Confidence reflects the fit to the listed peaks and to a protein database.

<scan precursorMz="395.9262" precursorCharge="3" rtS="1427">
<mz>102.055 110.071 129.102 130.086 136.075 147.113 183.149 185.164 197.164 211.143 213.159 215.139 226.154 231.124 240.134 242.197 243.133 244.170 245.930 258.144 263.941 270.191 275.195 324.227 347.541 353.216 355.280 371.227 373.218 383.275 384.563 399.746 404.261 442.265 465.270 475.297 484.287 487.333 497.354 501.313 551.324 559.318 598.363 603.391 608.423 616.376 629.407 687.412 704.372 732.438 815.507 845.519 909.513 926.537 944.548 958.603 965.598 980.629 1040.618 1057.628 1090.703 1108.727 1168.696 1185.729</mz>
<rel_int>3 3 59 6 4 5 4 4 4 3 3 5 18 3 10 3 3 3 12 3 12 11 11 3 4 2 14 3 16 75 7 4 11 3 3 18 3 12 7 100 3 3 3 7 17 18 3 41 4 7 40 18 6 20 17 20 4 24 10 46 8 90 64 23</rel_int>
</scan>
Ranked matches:
1) KVLLEKATRK (90%)
Modified residues: none
Chemical formula: C53H100N16O14
Calculated mass: 1184.7605 Da
Precursor error: -3.1 ppm
Share of listed intensity explained: 17%
Bonds covered: 7 of 9
Organism: Homo sapiens
Measured neutral mass: 1184.757 Da
Ions assigned:
immonium E	102.055
y1-H2O	129.102
y1-NH3	130.086
y1	147.113
b2-NH3	211.143
b3-NH3	324.227
y3	404.261
y4	475.297
y5	603.391
y6	732.438
y7	845.519
y8	958.603

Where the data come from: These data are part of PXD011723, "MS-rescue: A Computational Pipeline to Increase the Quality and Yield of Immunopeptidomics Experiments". The specimen is from Homo sapiens. Conditions of this sample: strain: Jurkat; material: cells; health: T-cell acute lymphoblastic leukemia; treatment: lysis with sodium deoxycholate; dose: 0.25% (w/v); extract: HLA class I immunoprecipitation (W6/32); fraction: pooled odd fractions. The peptides went into the measurement without being digested by a protease. Acquisition was done on Orbitrap Fusion Lumos.